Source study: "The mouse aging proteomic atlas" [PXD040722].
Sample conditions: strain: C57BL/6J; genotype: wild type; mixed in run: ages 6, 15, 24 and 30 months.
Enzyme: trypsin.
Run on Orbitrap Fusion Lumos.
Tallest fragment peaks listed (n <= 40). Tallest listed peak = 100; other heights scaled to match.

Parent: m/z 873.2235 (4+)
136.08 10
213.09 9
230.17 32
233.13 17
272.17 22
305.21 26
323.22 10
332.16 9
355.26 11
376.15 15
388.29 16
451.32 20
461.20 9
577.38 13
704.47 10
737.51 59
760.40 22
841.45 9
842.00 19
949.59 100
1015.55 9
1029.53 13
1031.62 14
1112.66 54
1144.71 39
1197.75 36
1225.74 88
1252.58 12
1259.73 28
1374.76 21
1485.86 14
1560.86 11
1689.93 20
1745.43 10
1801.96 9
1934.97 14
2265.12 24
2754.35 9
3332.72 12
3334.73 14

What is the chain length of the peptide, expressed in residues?
Number of residues: 22.

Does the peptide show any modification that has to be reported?
The answer is yes: a TMTpro tag on the N-terminus, a TMTpro tag on K1 and a TMTpro tag on K20.

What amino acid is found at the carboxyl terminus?
Arginine, written R.

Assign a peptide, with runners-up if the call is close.
  [TMTpro]-K[TMTpro]PDYLPYAEDESVDDLAQQK[TMTpro]PR - 0.99

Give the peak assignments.
y2 at 272.17 | y3 at 704.47 | y6 at 1031.62 | y7 at 1144.71 | y8 at 1259.73 | y9 at 1374.76 | y11 at 1560.86 | y17 at 2265.12 | b1 at 737.51 | b3 at 949.59 | b4 at 1112.66 | b5 at 1225.74 | b7 at 1485.86 | a5 at 1197.75 | precursor++ at 1745.43 | internal PD at 213.09 | internal PYA at 332.16 | internal PDY at 376.15 | internal PYAE at 461.20 | immonium Y at 136.08 | tag ion at 305.21

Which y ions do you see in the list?
y2, y3, y6, y7, y8, y9, y11 and y17.

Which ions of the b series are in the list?
b1, b3, b4, b5 and b7.

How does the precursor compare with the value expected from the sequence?
That is an error of +1.1 ppm, since the calculated m/z is 873.2225.

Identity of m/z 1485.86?
m/z: 1485.86 | Ion: b7 | Description: the first 7 residues (KPDYLPY), charge 1+